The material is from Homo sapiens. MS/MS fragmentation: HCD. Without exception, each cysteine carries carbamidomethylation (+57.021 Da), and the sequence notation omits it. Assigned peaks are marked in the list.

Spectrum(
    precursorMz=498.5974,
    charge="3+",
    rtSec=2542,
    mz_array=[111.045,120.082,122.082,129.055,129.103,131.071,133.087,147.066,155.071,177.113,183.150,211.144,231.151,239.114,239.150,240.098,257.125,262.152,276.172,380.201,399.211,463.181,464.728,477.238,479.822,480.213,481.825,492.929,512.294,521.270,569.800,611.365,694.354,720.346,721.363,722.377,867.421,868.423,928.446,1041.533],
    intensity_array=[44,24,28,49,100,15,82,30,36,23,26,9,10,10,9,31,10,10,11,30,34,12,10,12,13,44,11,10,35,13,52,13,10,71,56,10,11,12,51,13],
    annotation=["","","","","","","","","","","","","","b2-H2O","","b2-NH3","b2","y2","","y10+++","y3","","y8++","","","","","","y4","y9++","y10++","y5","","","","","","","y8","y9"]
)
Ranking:
* QQVPLSDDVIHSR	very strong
Modifications: none
Formula: C63H104N20O22
Precursor mass error: +4.7 ppm
Share of listed intensity explained: 29%
Backbone bonds with an ion: 8 of 12
From protein: Protein FAM200C (FAM200C, Q8IZ13)
Residues: 137-149
Measured neutral mass: 1492.770 Da